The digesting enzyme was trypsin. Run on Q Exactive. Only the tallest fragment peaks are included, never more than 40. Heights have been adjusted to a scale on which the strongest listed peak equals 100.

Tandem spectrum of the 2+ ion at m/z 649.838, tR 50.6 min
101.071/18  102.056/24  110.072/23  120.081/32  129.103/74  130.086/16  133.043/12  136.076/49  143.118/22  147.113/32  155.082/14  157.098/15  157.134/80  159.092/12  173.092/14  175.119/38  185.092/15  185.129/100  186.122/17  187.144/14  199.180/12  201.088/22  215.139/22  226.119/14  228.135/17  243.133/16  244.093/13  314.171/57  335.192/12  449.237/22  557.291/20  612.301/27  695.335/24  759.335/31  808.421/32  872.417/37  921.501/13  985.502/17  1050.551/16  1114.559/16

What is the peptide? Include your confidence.
LAELLM(+15.99)YNSTK
ID confidence: secure

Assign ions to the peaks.
y1	147.113
y3	335.192
y4	449.237
y5	612.301
y6	759.335
y7	872.417
y8	985.502
b2	185.129
b3	314.171
y1-H2O	129.103
y1-NH3	130.086
y6-CH4SO	695.335
y7-CH4SO	808.421
y8-CH4SO	921.501
y9-CH4SO	1050.551
a2	157.134
internal-AE-CO	173.092
internal-AE	201.088
internal-EL-CO	215.139
internal-EL	243.133
E immonium	102.056
Y immonium	136.076

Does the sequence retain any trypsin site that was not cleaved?
It has none.

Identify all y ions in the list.
y1, y3, y4, y5, y6, y7 and y8.

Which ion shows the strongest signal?
The ion observed at m/z 185.129 is b2. It represents the first 2 residues (LA), charge 1+.